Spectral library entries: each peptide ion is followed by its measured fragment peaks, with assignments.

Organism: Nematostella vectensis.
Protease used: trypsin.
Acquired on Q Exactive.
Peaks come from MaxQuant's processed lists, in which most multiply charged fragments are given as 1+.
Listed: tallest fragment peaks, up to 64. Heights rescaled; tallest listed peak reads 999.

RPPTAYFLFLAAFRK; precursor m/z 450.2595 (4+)
    mz 129.102 abund 63 y1-H2O
    mz 130.086 abund 35 y1-NH3
    mz 136.076 abund 999 imm Y
    mz 147.113 abund 59 y1
    mz 162.113 abund 59
    mz 171.113 abund 21
    mz 175.119 abund 20
    mz 179.082 abund 75
    mz 183.149 abund 53
    mz 194.626 abund 34
    mz 195.113 abund 107 internal PP
    mz 203.631 abund 102
    mz 207.113 abund 77 internal AY-CO
    mz 217.629 abund 44 b4-H2O++
    mz 233.165 abund 609
    mz 235.108 abund 64 internal AY
    mz 237.134 abund 54 b2-NH3
    mz 239.150 abund 66
    mz 253.147 abund 35 b5-H2O++
    mz 254.161 abund 449 b2
    mz 261.160 abund 538 y4++
    mz 283.144 abund 255 internal YF-CO
    mz 303.215 abund 33 y2
    mz 311.139 abund 168 internal YF
    mz 322.187 abund 46
    mz 332.196 abund 38 internal FLA
    mz 335.192 abund 34
    mz 382.174 abund 62 internal AYF
    mz 393.222 abund 100
    mz 408.230 abund 183 internal FLF
    mz 424.220 abund 37 internal YFL
    mz 424.267 abund 50 a4
    mz 434.251 abund 310 b4-H2O
    mz 448.276 abund 36
    mz 452.262 abund 199 b4
    mz 464.262 abund 211
    mz 464.755 abund 34 b8-H2O++
    mz 479.272 abund 137
    mz 495.305 abund 241 a5
    mz 505.290 abund 96 b5-H2O
    mz 521.320 abund 364 y4
    mz 523.299 abund 547 b5
    mz 547.347 abund 83
    mz 575.328 abund 50 y5-NH3
    mz 577.346 abund 105
    mz 592.356 abund 965 y5
    mz 640.357 abund 20
    mz 658.366 abund 107 a6
    mz 668.353 abund 115 b6-H2O
    mz 686.358 abund 230 b6
    mz 688.434 abund 71
    mz 694.410 abund 77
    mz 705.440 abund 759 y6
    mz 724.417 abund 82
    mz 787.422 abund 22
    mz 815.418 abund 120 b7-H2O
    mz 833.430 abund 70 b7
    mz 837.495 abund 20
    mz 852.508 abund 867 y7
    mz 899.459 abund 55
    mz 928.505 abund 48 b8-H2O
    mz 965.591 abund 433 y8
    mz 1112.661 abund 265 y9
    mz 1275.721 abund 106 y10
Estimated probability: 99%

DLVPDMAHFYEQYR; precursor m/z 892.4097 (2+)
    mz 129.102 abund 15
    mz 175.119 abund 20 y1
    mz 187.144 abund 12
    mz 201.123 abund 148 a2
    mz 203.121 abund 11
    mz 213.087 abund 41 internal PD
    mz 229.118 abund 219 b2
    mz 231.117 abund 12
    mz 328.186 abund 22 b3
    mz 344.128 abund 33 internal PDM
    mz 415.166 abund 12 internal PDMA
    mz 466.241 abund 23 y3
    mz 524.230 abund 12
    mz 552.226 abund 22 internal PDMAH
    mz 595.282 abund 18 y4
    mz 680.290 abund 22 y10++
    mz 699.292 abund 14 internal PDMAHF
    mz 758.346 abund 67 y5
    mz 902.521 abund 14
    mz 905.413 abund 86 y6
    mz 1042.468 abund 115
    mz 1042.479 abund 39 y7
    mz 1075.005 abund 16
    mz 1113.514 abund 58 y8
    mz 1164.615 abund 11
    mz 1244.552 abund 116 y9
    mz 1359.566 abund 14 y10
    mz 1438.620 abund 26 y11-H2O
    mz 1456.631 abund 999 y11
    mz 1555.699 abund 62 y12
Estimated probability: 99%

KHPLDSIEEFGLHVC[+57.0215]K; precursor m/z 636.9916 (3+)
    mz 133.043 abund 112 imm C(cam)
    mz 136.076 abund 182
    mz 147.113 abund 281 y1
    mz 159.092 abund 367
    mz 159.112 abund 107
    mz 173.129 abund 66
    mz 183.149 abund 260 internal PL-CO
    mz 199.180 abund 66
    mz 203.066 abund 66 internal DS
    mz 209.104 abund 283
    mz 211.144 abund 156 internal PL
    mz 216.098 abund 251
    mz 218.059 abund 137
    mz 231.124 abund 999
    mz 244.165 abund 65
    mz 266.161 abund 251 b2
    mz 278.153 abund 194
    mz 305.091 abund 105
    mz 307.143 abund 410 y2
    mz 315.165 abund 86
    mz 326.170 abund 197 internal PLD
    mz 329.190 abund 81
    mz 341.218 abund 124
    mz 372.188 abund 105
    mz 377.224 abund 85
    mz 395.196 abund 68
    mz 406.213 abund 132 y3
    mz 413.205 abund 141 internal PLDS
    mz 421.239 abund 76
    mz 471.254 abund 126
    mz 496.249 abund 100
    mz 508.270 abund 123
    mz 543.270 abund 309 y4
    mz 580.326 abund 67
    mz 610.313 abund 117
    mz 625.406 abund 118
    mz 656.350 abund 65 y5
    mz 678.361 abund 79 b6
    mz 685.338 abund 64
    mz 713.377 abund 315 y6
    mz 765.382 abund 71
    mz 795.383 abund 181
    mz 799.381 abund 64
    mz 813.406 abund 65 y14-H2O++
    mz 853.410 abund 113
    mz 860.446 abund 531 y7
    mz 881.934 abund 71 b15++
    mz 913.430 abund 194
    mz 921.578 abund 113
    mz 939.592 abund 95
    mz 949.510 abund 68
    mz 952.496 abund 107
    mz 989.485 abund 246 y8
    mz 1049.528 abund 78 b9
    mz 1054.492 abund 107
    mz 1065.585 abund 182
    mz 1100.521 abund 118 y9-H2O
    mz 1118.531 abund 320 y9
    mz 1202.643 abund 105
    mz 1254.515 abund 96
    mz 1273.668 abund 309
    mz 1433.668 abund 202 y12
    mz 1643.808 abund 897 y14
    mz 1780.867 abund 287 y15
Estimated probability: 99%

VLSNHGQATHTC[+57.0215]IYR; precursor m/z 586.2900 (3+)
    mz 129.102 abund 207
    mz 136.076 abund 21 imm Y
    mz 147.113 abund 25
    mz 175.120 abund 94 y1
    mz 185.165 abund 424 a2
    mz 195.088 abund 25 internal HG
    mz 213.159 abund 150 b2
    mz 217.082 abund 61
    mz 237.123 abund 19
    mz 242.152 abund 20
    mz 244.166 abund 54
    mz 252.110 abund 22 internal NH
    mz 272.172 abund 19
    mz 300.193 abund 20 b3
    mz 321.130 abund 48 internal SNH-H2O
    mz 338.183 abund 21 y2
    mz 339.142 abund 21 internal SNH
    mz 416.202 abund 27 y6-H2O++
    mz 475.726 abund 22 y7++
    mz 480.887 abund 56
    mz 486.564 abund 51 y12+++
    mz 509.570 abund 66
    mz 511.250 abund 23 y8++
    mz 516.238 abund 91
    mz 517.262 abund 19
    mz 547.265 abund 76
    mz 551.289 abund 22 b5
    mz 574.279 abund 38
    mz 594.780 abund 24 y10-H2O++
    mz 595.272 abund 75 y10-NH3++
    mz 606.268 abund 75
    mz 607.268 abund 87
    mz 611.296 abund 164 y4
    mz 654.797 abund 18
    mz 663.307 abund 41 y11-H2O++
    mz 703.820 abund 18
    mz 711.830 abund 18
    mz 712.342 abund 371 y5
    mz 712.811 abund 39
    mz 729.343 abund 50 y12++
    mz 755.336 abund 47
    mz 763.849 abund 81 y13-H2O++
    mz 807.405 abund 20 b8
    mz 849.399 abund 145
    mz 849.406 abund 83 y6
    mz 890.444 abund 26 b9-H2O
    mz 945.454 abund 63
    mz 950.454 abund 63 y7
    mz 1021.485 abund 82 y8
    mz 1044.524 abund 19
    mz 1149.543 abund 18 y9
    mz 1152.567 abund 39
    mz 1206.566 abund 469 y10
    mz 1343.626 abund 571 y11
    mz 1491.657 abund 59
    mz 1509.664 abund 51
    mz 1527.682 abund 473 y13-NH3
    mz 1544.699 abund 999 y13
    mz 1640.759 abund 79 y14-NH3
    mz 1640.772 abund 136
    mz 1657.786 abund 508 y14
    mz 1721.823 abund 42
    mz 1738.839 abund 397
    mz 1756.847 abund 771 parent
Estimated probability: 99%